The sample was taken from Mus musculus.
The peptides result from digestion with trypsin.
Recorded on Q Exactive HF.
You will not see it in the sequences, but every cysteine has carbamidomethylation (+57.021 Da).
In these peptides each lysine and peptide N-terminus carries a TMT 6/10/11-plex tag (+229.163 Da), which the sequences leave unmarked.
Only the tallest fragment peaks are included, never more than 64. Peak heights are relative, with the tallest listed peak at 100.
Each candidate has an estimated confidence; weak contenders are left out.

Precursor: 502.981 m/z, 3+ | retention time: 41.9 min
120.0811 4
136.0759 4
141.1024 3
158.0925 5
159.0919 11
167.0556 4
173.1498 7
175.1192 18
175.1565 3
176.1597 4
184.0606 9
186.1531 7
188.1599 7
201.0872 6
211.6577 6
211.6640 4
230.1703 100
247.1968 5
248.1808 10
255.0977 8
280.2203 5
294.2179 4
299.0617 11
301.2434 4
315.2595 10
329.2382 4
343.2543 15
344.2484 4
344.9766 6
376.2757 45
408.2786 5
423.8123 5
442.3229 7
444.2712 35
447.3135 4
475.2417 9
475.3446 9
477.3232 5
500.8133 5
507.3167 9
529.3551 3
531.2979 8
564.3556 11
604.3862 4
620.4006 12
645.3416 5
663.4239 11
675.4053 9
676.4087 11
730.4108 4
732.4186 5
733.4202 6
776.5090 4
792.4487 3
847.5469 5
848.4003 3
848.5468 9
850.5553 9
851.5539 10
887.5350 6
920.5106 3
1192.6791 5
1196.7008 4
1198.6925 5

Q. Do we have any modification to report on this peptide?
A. No.

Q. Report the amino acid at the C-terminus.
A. Lysine (K).

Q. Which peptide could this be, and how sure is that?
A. KQGDLMK (0.99)

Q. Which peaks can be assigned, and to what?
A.
230.1703: cleaved tag
294.2179: b1++
376.2757: y1
444.2712: b4++
500.8133: b5++
507.3167: y2
620.4006: y3
792.4487: y5
887.5350: b4
920.5106: y6

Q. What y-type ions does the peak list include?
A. y1, y2, y3, y5 and y6.

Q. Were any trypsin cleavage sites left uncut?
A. 1, on the C-terminal side of K1.

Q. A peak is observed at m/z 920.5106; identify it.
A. m/z 920.5106 is labelled y6, which refers to the last 6 residues (QGDLMK), charge 1+.

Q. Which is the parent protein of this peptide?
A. Catenin alpha-1 (Ctnna1, P26231), residues 99 to 105.